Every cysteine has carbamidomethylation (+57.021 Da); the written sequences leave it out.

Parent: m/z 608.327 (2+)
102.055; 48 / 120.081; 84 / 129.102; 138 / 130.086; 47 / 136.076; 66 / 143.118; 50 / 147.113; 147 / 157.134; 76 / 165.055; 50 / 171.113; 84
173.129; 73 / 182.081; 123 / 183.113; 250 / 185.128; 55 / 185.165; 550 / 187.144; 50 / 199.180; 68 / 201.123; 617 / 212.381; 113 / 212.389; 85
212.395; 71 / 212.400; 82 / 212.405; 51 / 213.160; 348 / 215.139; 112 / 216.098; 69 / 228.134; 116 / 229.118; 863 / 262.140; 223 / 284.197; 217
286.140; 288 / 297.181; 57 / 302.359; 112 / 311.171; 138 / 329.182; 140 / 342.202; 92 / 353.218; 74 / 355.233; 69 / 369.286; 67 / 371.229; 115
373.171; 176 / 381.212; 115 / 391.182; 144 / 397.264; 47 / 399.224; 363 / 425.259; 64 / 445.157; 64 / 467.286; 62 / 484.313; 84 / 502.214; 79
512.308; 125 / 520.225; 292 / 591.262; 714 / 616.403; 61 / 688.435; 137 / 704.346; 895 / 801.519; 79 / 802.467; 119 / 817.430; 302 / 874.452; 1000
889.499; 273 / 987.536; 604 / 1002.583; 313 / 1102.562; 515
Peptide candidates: {"IDLGLLAEEDK": 0.99}
Matched intensity: 68%
Bond coverage: 10 of 10
From protein: Type 4 adapter protein IcmW (icmW, Q5ZS31)
Assignments:
874.452: y8+
704.346: y6+
229.118: b2+
591.262: y5+
201.123: a2+
987.536: y9+
1102.562: y10+
399.224: b4+
817.430: y7+
520.225: y4+
286.140: internal DLG
262.140: y2+
284.197: internal LGL
373.171: y3-H2O+
147.113: y1+
391.182: y3+
129.102: y1-H2O+
512.308: b5+
371.229: a4+
381.212: b4-H2O+
342.202: b3+
171.113: internal LG
484.313: a5+
502.214: y4-H2O+
157.134: internal LA-CO
355.233: internal GLLA
445.157: internal AEED
185.128: internal LA
143.118: internal LG-CO
102.055: immonium E
130.086: y1-NH3+

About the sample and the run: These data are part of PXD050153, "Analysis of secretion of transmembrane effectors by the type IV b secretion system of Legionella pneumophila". The sample is from Legionella pneumophila. Enzymatic digestion was performed using trypsin. The mass spectrometer used was Q Exactive, with HCD as the fragmentation method.